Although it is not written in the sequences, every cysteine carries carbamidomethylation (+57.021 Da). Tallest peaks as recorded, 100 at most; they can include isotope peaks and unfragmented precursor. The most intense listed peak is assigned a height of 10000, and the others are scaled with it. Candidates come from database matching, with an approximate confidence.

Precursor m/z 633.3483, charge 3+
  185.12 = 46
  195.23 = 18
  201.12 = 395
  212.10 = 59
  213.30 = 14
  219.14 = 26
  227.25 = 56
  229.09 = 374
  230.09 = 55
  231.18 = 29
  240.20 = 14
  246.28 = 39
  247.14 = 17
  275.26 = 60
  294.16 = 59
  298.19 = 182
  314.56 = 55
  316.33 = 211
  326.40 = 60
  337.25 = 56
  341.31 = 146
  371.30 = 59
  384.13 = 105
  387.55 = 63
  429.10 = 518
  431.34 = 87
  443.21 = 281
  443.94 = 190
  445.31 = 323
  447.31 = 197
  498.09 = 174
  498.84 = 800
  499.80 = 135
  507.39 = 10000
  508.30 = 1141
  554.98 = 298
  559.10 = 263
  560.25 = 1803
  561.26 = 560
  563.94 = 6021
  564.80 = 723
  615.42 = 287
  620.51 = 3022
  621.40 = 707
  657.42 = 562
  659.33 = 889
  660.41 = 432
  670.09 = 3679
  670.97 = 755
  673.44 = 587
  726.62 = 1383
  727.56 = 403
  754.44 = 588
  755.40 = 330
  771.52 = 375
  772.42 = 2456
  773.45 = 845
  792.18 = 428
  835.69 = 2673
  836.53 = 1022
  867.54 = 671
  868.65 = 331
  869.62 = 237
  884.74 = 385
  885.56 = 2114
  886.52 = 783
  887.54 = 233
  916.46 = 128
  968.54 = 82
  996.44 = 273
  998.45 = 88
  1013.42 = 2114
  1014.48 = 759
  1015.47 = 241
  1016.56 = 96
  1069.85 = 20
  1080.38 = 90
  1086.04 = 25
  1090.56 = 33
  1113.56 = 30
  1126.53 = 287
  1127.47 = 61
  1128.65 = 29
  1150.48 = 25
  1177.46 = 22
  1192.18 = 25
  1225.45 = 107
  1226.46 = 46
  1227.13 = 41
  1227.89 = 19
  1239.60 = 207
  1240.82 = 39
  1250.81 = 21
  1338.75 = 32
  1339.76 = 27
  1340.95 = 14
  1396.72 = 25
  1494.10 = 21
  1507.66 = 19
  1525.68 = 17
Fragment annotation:
615.42: y5
885.56: y8
1013.42: y9
507.39: y9++
563.94: y10++ or b10++
886.52: y8 isotope
1014.48: y9 isotope
Best match: MTPEQLAIKNVGKQDPK as its M+1 isotope
Certainty: 0.30
Other contenders: AERLEWVEIIEPRTR as its M+1 isotope (0.05)
Another sequence also explains some of the peaks.

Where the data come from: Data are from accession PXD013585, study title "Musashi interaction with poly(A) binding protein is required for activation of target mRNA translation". This sample is of Xenopus laevis origin. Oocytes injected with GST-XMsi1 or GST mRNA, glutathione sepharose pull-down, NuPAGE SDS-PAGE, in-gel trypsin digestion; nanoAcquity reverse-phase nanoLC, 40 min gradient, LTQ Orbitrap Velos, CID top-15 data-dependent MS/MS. Protease: trypsin. The experiment used LTQ Orbitrap Velos as its mass spectrometer. Expect fragment mass errors of up to 0.5 m/z.